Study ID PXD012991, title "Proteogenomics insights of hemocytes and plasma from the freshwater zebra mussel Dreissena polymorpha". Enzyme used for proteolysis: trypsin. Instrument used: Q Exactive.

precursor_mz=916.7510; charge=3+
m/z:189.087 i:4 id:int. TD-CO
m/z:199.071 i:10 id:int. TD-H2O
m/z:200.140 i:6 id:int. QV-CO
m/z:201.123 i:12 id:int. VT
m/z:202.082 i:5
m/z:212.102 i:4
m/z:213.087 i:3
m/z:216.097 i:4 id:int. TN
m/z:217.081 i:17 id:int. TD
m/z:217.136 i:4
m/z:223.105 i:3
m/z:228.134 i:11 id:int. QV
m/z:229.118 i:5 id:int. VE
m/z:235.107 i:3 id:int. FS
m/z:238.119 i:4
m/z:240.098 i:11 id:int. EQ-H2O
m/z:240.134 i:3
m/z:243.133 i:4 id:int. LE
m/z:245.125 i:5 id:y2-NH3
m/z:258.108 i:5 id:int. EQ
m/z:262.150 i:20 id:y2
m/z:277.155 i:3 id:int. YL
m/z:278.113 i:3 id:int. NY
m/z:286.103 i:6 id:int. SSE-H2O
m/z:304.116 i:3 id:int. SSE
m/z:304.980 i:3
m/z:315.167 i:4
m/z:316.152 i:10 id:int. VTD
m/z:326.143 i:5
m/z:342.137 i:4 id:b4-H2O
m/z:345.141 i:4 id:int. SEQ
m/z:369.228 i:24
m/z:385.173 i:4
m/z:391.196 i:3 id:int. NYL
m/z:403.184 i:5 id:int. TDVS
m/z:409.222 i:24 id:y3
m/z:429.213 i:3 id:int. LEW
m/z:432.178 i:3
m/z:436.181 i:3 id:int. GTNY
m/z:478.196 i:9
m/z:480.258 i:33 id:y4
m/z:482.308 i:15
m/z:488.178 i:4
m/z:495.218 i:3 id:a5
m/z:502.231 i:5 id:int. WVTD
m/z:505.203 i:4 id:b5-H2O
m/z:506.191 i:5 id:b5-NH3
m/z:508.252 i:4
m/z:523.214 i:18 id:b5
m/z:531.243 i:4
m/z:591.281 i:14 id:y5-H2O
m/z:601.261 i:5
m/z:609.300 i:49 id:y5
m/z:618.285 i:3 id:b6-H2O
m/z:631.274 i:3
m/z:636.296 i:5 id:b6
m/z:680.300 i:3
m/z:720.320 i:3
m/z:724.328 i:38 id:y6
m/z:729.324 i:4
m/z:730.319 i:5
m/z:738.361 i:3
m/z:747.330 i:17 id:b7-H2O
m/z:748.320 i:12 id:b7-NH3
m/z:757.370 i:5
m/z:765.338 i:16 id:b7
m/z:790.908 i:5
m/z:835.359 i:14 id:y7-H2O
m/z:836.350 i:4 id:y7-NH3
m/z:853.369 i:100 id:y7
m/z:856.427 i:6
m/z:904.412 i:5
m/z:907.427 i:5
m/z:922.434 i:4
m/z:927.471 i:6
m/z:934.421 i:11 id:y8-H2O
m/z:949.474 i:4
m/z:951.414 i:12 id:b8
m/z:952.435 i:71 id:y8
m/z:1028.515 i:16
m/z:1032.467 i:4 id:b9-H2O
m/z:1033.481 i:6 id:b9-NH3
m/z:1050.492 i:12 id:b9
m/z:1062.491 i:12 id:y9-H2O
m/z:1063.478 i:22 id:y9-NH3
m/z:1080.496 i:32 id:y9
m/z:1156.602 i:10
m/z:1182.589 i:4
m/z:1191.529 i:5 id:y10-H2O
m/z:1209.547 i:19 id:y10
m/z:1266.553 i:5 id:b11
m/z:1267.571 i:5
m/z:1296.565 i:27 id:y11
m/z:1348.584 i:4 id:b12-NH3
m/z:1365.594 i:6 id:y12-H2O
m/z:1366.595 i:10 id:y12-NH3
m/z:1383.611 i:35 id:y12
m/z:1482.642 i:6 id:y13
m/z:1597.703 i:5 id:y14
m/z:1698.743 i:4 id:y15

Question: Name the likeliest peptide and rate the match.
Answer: SGTNYLEWVTDVSSEQVEDEAFSR
Probability: 0.99

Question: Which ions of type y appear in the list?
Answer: y2, y3, y4, y5, y6, y7, y8, y9, y10, y11, y12, y13, y14 and y15.

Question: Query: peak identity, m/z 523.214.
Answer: Assignment for m/z 523.214: b5, i.e. the first 5 residues (SGTNY), charge 1+.

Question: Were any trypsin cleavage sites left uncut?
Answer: Count: 0.

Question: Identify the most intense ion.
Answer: m/z 853.369 = y7; the last 7 residues (EDEAFSR), charge 1+.